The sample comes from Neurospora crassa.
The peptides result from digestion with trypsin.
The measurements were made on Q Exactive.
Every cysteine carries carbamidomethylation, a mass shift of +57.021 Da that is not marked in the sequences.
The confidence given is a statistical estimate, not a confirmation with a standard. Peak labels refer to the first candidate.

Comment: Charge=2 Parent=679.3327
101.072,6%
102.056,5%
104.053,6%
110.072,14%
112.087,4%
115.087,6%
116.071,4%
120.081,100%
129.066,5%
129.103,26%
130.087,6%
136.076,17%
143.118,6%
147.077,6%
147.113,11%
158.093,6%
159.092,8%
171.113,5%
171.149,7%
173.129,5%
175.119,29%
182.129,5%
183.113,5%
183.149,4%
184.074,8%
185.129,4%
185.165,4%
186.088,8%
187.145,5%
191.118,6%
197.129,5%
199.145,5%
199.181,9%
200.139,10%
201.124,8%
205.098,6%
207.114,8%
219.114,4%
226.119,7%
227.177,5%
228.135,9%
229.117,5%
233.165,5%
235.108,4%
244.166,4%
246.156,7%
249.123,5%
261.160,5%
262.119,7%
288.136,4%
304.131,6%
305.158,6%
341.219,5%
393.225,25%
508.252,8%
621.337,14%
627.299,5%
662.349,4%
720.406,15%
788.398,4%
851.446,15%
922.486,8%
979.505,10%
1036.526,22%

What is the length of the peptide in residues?
It contains 13 residues.

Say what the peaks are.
{"y1 +R": 175.119, "y3 +AF": 393.225, "y4 +D": 508.252, "y5 +L": 621.337, "y6 +V": 720.406, "y7 +M": 851.446, "y8 +A": 922.486, "y9 +G": 979.505, "y10 +G": 1036.526, "y1-NH3": 158.093, "y2-NH3": 305.158, "y12-NH3²⁺": 627.299, "b3-H2O": 304.131, "a2": 147.077, "int GA-CO": 101.072, "int GA": 129.066, "int GGA": 186.088, "int AF-CO": 191.118, "int LD-CO": 201.124, "int FG": 205.098, "int SF-CO": 207.114, "int AF": 219.114, "int LD": 229.117, "int SF": 235.108, "int FGG": 262.119, "imm. M": 104.053, "imm. R-NH3": 112.087, "imm. F": 120.081}

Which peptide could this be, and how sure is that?
1. SSFGGAMVLDAFR	high, 99%

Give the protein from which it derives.
Chitinase-1 (chit-1, V5IPZ1), residues 277 to 289.

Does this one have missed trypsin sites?
There are none.

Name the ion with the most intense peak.
It is imm. F at m/z 120.081: the immonium ion of phenylalanine.

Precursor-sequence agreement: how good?
By calculation the m/z is 679.3321, which means an error of +0.9 ppm.